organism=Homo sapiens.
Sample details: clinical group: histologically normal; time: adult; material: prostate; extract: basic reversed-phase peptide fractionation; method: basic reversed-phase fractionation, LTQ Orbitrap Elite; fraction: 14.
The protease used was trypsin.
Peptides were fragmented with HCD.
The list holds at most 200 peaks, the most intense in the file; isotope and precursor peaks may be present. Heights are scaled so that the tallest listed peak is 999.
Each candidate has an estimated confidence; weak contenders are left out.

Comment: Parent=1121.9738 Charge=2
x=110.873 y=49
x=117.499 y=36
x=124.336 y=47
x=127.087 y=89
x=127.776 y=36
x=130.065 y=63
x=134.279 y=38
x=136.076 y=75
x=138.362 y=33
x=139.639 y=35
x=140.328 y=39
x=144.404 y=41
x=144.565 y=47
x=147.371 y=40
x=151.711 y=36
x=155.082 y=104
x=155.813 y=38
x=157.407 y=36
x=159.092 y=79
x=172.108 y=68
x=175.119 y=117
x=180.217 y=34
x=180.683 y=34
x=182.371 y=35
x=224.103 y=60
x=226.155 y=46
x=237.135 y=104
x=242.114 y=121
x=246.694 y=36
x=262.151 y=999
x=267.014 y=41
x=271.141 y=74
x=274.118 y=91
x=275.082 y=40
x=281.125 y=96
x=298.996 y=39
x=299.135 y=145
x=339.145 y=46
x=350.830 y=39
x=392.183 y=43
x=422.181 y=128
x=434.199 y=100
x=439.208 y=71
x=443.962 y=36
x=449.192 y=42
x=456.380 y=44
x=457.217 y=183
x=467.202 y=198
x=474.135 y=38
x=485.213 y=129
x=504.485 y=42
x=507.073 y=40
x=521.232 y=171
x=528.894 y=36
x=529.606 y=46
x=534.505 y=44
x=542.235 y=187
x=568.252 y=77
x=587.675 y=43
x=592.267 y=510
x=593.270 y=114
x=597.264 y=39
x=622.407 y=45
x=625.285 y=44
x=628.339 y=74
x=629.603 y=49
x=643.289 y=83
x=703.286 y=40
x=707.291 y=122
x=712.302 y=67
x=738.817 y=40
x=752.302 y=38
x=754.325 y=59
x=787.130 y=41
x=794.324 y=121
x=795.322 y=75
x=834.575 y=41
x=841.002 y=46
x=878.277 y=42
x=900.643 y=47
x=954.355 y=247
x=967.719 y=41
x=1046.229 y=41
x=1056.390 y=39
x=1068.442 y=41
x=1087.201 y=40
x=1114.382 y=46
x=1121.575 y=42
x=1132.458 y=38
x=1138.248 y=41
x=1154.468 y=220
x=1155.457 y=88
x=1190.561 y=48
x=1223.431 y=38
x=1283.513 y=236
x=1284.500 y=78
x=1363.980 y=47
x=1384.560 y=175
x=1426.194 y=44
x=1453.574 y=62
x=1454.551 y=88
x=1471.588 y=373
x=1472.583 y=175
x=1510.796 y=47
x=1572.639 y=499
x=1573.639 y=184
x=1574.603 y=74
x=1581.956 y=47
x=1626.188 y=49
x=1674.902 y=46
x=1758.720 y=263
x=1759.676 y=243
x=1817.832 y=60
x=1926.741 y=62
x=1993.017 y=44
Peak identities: y1+ +R 175.12, y2+ +S 262.15, y4+ +GD 434.20, y5+ +S 521.23, y6+ +A 592.27, y7+ +N(+0.98) 707.29, y8+ +S 794.32, y9+ +C(+57.02) 954.36, y11+ +SL 1154.47, y12+ +E 1283.51, y13+ +T 1384.56, y14+ +S 1471.59, y15+ +T 1572.64, y16+ +W 1758.72, b2+ +GP 155.08, b4+ +GS 299.14, b5+ +W 485.21, y14-H2O+ 1453.57, y14-NH3+ 1454.55, b4-H2O+ 281.13, b5-H2O+ 467.20, b7-H2O+ 754.33, a2+ 127.09, a4+ 271.14, a5+ 457.22, int(PGS-H2O) 224.10, int(PGS) 242.11, int(SW) 274.12, W immonium 159.09, y6+ iso1 593.27, y8+ iso1 795.32, y14+ iso1 1472.58, y15+ iso1 1573.64
Peptide call: GPGSWWTSTESLC(+57.02)SN(+0.98)ASGDSR
P(correct): 98%
Molecular formula: C92H135N27O37S | Monoisotopic mass: 2241.9233 Da | Precursor error: +4.3 ppm | Intensity explained: 59% | Bonds covered: 16 of 20 | Source protein: KN motif and ankyrin repeat domain-containing protein 2 (KANK2, Q63ZY3) | Neutral mass: 2241.933 Da